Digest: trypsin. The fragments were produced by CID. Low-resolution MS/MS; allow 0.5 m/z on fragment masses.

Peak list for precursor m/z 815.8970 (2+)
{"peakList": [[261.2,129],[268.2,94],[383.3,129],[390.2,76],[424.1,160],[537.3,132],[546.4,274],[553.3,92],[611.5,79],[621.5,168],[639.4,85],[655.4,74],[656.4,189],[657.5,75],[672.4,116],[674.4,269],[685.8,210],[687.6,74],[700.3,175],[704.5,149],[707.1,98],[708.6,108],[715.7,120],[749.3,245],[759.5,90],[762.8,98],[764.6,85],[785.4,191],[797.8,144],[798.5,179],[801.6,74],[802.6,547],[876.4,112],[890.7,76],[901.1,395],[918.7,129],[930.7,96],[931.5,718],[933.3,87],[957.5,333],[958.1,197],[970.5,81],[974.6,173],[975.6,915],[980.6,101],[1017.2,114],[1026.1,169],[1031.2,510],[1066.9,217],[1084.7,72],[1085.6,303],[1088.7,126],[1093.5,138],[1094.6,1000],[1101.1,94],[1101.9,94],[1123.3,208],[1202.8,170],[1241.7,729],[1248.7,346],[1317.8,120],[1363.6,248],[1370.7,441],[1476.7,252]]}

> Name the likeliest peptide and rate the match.
LFEFYEQQYDIK(+8) - confident, 99%

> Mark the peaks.
1094.6,y(8)
1241.7,y(9)
931.5,y(7)
802.6,y(6)
1370.7,y(10)
1248.7,b(9)
957.5,b(7)
1085.6,b(8)
546.4,y(4)
674.4,y(5)
1476.7,b(11)
1363.6,b(10)
685.8,y(10)(2+)
656.4,y(5)-H2O
700.3,b(5)
621.5,y(9)(2+)
537.3,b(4)
261.2,b(2)
383.3,y(3)
672.4,a(5)
268.2,y(2)
759.5,y(11)(2+)
390.2,b(3)
801.6,a(6)

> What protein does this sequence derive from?
homocysteine desulfhydrase (NWMN_0351, A0A0H3KEB2), residues 102 to 113.